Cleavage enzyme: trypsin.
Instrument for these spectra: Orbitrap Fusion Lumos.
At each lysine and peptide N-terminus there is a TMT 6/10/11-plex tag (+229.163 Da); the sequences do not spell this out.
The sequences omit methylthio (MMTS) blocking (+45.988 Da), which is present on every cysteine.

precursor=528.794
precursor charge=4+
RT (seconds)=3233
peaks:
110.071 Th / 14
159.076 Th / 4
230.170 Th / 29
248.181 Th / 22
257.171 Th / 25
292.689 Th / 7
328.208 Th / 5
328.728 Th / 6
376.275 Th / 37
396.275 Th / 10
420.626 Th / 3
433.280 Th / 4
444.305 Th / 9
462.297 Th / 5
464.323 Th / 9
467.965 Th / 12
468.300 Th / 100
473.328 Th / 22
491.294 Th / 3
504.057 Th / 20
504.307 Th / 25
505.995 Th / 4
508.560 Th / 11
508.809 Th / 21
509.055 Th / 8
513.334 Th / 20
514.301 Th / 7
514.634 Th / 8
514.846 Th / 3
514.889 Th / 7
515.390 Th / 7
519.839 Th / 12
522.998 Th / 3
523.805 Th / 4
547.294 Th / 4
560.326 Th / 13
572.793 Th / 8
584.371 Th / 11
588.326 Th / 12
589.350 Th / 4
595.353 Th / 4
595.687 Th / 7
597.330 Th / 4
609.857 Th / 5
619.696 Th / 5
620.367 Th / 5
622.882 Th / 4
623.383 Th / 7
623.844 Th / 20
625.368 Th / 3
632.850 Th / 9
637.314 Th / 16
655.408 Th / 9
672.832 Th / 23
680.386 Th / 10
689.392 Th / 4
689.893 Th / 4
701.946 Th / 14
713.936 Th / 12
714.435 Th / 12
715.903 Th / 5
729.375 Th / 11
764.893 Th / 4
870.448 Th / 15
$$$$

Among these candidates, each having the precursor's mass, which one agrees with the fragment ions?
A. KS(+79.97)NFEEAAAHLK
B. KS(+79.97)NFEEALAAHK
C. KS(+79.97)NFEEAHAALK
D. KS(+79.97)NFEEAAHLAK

Choice B (KS(+79.97)NFEEALAAHK). Matching the b and y ions to the spectrum gives 4 for A, 12 for B, 4 for C and 4 for D.

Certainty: 99%
Assigned peaks: y1 at 376.275 | y2 at 513.334 | y2++ at 257.171 | y3 at 584.371 | y3++ at 292.689 | y4 at 655.408 | y4++ at 328.208 | b5++ at 572.793 | b6++ at 637.314 | b7++ at 672.832 | b8++ at 729.375 | b9++ at 764.893 | b2-H3PO4++ at 328.728 | b5-H3PO4++ at 523.805 | b6-H3PO4++ at 588.326 | b7-H3PO4++ at 623.844 | b8-H3PO4++ at 680.386 | b9-H3PO4++ at 715.903 | H immonium at 110.071 | cleaved tag at 230.170